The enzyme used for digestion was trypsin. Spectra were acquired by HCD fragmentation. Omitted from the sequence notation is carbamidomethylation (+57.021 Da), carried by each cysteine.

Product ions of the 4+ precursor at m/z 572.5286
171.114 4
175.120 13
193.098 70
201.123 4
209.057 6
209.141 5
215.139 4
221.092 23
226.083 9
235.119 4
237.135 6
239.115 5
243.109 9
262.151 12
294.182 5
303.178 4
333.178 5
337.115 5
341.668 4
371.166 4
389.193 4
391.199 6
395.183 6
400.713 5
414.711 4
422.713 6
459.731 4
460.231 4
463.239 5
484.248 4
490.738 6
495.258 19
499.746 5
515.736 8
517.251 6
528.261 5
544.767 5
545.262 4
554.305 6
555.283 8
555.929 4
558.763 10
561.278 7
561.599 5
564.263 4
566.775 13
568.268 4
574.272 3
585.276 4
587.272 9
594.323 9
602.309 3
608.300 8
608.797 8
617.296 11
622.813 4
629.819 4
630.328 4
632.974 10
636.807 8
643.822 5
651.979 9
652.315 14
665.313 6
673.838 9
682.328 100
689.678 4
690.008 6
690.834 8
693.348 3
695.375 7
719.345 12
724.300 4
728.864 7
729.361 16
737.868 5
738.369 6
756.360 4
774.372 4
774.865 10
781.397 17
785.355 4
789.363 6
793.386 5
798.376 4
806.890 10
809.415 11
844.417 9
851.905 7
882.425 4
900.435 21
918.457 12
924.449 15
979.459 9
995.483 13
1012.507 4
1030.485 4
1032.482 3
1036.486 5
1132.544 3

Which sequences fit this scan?
GYLGPPHQGPPMHHVPGHESR [99%]

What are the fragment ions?
internal LG = 171.11, y1+ = 175.12, a2+ = 193.10, internal HV-CO = 209.14, b2+ = 221.09, internal PH = 235.12, internal HV = 237.14, y2+ = 262.15, y6++ = 341.67, internal GPPH = 389.19, b4+ = 391.20, y8++ = 459.73, internal PPHQ = 460.23, internal PPHQG = 517.25, y15+++ = 568.27, y5+ = 585.28, b18+++ = 632.97, y18+++ = 651.98, y18+++ 13C = 652.32, y6+ = 682.33, y19+++ = 689.68, y19+++ 13C = 690.01, y12++ = 690.83, y13++ = 719.35, y14-H2O++ = 774.37, y14-NH3++ = 774.87, y7+ = 781.40, y16++ = 900.44, y8+ = 918.46

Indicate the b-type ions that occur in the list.
b2, b4 and b18.

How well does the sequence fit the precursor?
That is an error of -0.5 ppm, since the calculated m/z is 572.5289.

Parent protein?
Cleavage stimulation factor subunit 2 (CSTF2, P33240), residues 345 to 365.